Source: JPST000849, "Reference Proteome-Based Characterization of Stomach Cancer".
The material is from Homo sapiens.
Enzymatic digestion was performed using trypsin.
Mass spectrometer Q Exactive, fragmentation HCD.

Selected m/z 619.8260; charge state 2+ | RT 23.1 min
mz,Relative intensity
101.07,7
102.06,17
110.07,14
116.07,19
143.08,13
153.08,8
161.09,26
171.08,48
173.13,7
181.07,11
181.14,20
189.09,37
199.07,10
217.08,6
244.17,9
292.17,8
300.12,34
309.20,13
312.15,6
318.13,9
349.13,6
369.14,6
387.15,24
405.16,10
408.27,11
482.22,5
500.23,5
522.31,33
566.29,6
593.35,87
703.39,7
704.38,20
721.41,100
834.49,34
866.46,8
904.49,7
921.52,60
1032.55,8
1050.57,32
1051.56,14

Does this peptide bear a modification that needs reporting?
Yes, the peptide bears a heavy SILAC label on R11.

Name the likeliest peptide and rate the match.
STESLQANVQR[Label:13C(6)], 0.99

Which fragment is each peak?
  101.07 Q immonium
  102.06 E immonium
  161.09 a2
  171.08 b2-H2O
  181.14 y1
  189.09 b2
  199.07 int(ES-H2O)
  217.08 int(ES)
  292.17 y2-NH3
  300.12 b3-H2O
  309.20 y2
  318.13 b3
  387.15 b4-H2O
  405.16 b4
  408.27 y3
  500.23 b5-H2O
  522.31 y4
  593.35 y5
  704.38 y6-NH3
  721.41 y6
  834.49 y7
  921.52 y8
  1050.57 y9